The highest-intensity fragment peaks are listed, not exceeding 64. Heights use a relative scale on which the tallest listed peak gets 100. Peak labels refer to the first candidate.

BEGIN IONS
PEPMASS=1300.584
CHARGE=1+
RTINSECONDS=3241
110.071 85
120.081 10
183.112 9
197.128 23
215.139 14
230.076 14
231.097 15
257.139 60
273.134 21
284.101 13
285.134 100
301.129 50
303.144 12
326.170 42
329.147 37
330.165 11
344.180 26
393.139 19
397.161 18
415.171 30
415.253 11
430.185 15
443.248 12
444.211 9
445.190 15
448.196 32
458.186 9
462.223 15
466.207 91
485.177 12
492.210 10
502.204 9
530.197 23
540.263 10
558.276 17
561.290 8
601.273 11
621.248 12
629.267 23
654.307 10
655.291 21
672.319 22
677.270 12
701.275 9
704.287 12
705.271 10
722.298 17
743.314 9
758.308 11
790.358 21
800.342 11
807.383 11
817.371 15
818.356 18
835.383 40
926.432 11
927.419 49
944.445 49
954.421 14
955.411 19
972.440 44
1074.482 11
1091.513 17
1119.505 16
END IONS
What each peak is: 466.207 y3; 110.071 imm. H; 944.445 a8; 972.440 b8; 835.383 b7; 329.147 y2; 448.196 y3-H2O; 415.171 internal NYH; 344.180 b3; 530.197 internal DNYH; 629.267 y4; 672.319 b6; 655.291 b6-NH3; 393.139 internal DNY; 955.411 b8-NH3; 818.356 b7-NH3; 1091.513 a9; 558.276 b5; 1119.505 b9; 817.371 b7-H2O; 445.190 internal TEVD; 215.139 b2; 954.421 b8-H2O; 443.248 b4; 807.383 a7; 330.165 internal TEV; 415.253 a4; 120.081 imm. F; 540.263 b5-H2O; 492.210 internal VDNY; 654.307 b6-H2O; 743.314 y5; 458.186 internal EVDN
What it could be:
- LTEVDNYHFY 99%
Mods: none | Calculated monoisotopic mass: 1299.5772 Da | Explained intensity: 55% | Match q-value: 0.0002 | From protein: Nuclear factor erythroid 2-related factor 2 (NFE2L2, Q16236) | Protein positions: 220-229 | Protein's organism: Homo sapiens | Precursor neutral mass: 1299.577 Da | Order not fixed by the main ion series: L1-T2

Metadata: Organism: Homo sapiens. The sample: strain: C8166; material: T cell line cells; treatment: uninfected; extract: HLA class I-bound peptides (W6/32 immunoprecipitation). The samples were not digested with a protease. The instrument in this experiment was Orbitrap Fusion Lumos.